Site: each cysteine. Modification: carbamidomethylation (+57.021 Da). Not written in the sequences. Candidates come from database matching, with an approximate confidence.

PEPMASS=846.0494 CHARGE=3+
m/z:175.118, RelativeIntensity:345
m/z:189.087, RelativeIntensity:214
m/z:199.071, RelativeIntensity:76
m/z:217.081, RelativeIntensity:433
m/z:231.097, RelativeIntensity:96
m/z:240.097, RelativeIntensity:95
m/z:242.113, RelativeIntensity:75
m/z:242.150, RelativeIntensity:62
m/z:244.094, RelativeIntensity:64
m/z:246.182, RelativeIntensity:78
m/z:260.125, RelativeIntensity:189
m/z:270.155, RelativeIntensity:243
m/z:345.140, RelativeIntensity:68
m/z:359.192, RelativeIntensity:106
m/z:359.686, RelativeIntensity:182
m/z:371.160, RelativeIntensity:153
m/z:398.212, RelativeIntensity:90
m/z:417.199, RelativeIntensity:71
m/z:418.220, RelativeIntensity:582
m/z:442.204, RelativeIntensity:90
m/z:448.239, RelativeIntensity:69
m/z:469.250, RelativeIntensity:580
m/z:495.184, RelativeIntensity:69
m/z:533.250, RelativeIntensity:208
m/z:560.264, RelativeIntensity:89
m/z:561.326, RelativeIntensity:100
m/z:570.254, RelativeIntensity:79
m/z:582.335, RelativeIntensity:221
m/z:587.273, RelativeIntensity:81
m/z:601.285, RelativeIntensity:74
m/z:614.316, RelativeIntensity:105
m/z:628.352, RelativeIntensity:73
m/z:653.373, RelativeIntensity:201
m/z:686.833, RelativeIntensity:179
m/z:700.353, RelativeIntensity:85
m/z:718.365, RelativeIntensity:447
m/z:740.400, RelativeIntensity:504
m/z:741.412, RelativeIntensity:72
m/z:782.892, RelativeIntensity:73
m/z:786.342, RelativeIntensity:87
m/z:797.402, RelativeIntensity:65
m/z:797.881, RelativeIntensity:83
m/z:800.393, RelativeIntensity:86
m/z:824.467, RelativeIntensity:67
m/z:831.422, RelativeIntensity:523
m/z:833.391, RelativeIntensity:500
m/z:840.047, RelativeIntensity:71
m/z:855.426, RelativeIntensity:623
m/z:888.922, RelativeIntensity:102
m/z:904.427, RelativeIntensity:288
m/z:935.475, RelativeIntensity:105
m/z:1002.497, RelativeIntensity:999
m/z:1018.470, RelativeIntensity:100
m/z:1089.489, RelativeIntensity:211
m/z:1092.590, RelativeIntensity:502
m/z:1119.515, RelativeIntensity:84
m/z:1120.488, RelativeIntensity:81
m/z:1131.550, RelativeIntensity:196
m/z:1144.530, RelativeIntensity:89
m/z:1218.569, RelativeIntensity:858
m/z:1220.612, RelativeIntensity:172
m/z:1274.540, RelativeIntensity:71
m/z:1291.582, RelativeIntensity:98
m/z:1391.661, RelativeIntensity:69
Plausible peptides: {"KTEPSAWTQDTGDTNAN(deam)GKDWGR": "high, 99%"}
Mods: deamidation on N17; Calculated monoisotopic mass: 2535.1262 Da; Mass error: +0.1 ppm; Explained intensity: 31%; Bonds covered: 13 of 22; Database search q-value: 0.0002; From protein: Protein LYRIC (Mtdh, Q80WJ7); Position in protein: 313-335
Annotation:
m/z 175.118: y1 +R
m/z 418.220: y3 +WG
m/z 533.250: y4 +D
m/z 718.365: y6 +GK
m/z 359.686: y6++
m/z 833.391: y7 +N(deam)
m/z 417.199: y7++
m/z 904.427: y8 +A
m/z 1018.470: y9 +N
m/z 1119.515: y10 +T
m/z 560.264: y10++
m/z 1291.582: y12 +GD
m/z 1089.489: y20++
m/z 359.192: b3 +KTE
m/z 614.316: b6 +PSA
m/z 800.393: b7 +W
m/z 1144.530: b10 +TQD
m/z 700.353: y6-H2O
m/z 1274.540: y12-NH3
m/z 840.047: parent-H2O+++
m/z 244.094: int(AN(deam)G)
m/z 345.140: int(TQD)

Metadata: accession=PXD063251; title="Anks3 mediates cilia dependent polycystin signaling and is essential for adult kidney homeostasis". Species: Mus musculus. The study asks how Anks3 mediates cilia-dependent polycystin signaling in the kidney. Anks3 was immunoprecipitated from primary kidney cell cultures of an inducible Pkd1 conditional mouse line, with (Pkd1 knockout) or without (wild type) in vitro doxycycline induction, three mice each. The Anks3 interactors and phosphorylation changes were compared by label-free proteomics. Recorded for this sample: strain: Pkd1 flox/flox; Pax8rtTA; TetOCre; material: primary kidney cell culture; extract: anti-Anks3 immunoprecipitate, 75 kDa gel band. Proteolytic enzyme: trypsin. Mass spectrometer used: Q Exactive Plus.